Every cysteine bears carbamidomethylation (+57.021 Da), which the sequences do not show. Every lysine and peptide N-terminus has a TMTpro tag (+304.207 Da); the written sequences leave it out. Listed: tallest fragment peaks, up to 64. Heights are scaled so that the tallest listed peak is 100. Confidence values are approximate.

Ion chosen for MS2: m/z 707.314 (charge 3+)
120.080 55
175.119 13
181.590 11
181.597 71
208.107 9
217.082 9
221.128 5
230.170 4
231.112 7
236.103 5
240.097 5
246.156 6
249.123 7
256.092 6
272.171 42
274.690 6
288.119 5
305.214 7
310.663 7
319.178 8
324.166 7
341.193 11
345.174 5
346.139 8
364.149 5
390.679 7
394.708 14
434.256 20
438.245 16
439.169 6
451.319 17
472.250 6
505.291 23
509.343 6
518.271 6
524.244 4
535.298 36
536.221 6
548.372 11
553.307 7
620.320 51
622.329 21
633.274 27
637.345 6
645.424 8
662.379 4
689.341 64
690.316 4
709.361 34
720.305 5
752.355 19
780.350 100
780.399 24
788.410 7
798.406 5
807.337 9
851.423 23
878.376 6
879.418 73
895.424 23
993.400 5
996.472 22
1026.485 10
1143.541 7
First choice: EADCVFTDASSPPS[+79.9663]PR, probability 0.99
PTMs: phosphorylation on S14
Chemical formula: C80[13C]7H136N21[15N]2O34PS
Monoisotopic mass: 2118.9254 Da
Share of listed intensity explained: 69%
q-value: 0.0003
Species: Mus musculus
Annotated peaks: imm F at 120.08; y1 at 175.12; internal-TD at 217.08; internal-FT-CO at 221.13; internal-FT-H2O at 231.11; internal-FT at 249.12; y2 at 272.17; internal-TDA at 288.12; tag ion at 305.21; y3-H3PO4 at 341.19; internal-FTD-H2O at 346.14; internal-FTD at 364.15; b1 at 434.26; y4-H3PO4 at 438.25; y3 at 439.17; b2 at 505.29; y5-H3PO4 at 535.30; y4 at 536.22; b3 at 620.32; y6-H3PO4 at 622.33; y5 at 633.27; y7-H3PO4 at 709.36; y6 at 720.31; a4 at 752.36; b4 at 780.35; y8-H3PO4 at 780.40; y7 at 807.34; a5 at 851.42; y8 at 878.38; b5 at 879.42; y9-H3PO4 at 895.42; y9 at 993.40; y10-H3PO4 at 996.47; b6 at 1026.49; y11-H3PO4 at 1143.54

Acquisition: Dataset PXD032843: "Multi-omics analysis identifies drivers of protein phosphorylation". Source species: Mus musculus. Experimental condition: strain: Collaborative Cross strains (mixed in multiplex); material: heart; treatment: fasted 6 hours; extract: Fe-NTA phosphopeptide enrichment; multiplexed samples: male and female mice of 58 Collaborative Cross strains plus pooled reference. Enzyme: trypsin. Note that fragmentation was by HCD.